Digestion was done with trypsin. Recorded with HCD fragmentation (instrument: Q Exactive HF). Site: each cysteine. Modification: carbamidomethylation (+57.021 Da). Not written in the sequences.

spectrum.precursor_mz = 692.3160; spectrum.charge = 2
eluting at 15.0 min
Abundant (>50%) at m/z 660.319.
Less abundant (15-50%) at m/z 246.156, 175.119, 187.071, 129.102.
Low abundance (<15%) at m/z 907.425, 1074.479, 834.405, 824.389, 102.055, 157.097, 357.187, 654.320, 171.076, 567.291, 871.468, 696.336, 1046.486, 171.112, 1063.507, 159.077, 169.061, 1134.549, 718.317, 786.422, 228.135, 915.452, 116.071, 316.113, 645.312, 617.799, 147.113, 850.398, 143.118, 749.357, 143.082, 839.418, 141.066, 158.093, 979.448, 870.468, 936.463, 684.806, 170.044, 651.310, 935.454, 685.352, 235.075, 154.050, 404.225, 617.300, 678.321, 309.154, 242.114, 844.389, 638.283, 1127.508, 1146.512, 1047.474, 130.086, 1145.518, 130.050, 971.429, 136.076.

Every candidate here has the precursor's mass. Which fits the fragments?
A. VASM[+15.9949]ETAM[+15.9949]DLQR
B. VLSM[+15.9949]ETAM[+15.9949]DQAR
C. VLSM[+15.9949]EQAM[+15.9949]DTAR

Answer A: VASM[+15.9949]ETAM[+15.9949]DLQR.

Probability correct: 99%
Fragment annotation: immonium E 102.055 | a2+ 143.118 | y1-NH3+ 158.093 | b2+ 171.112 | y1+ 175.119 | parent-CH4SO++ 660.319 | y5+ 678.321 | y6+ 749.357 | y7+ 850.398 | y8-CH4SO+ 915.452 | y8+ 979.448 | b11-CH4SO+ 1145.518 | b11-CH4SO+ 13C 1146.512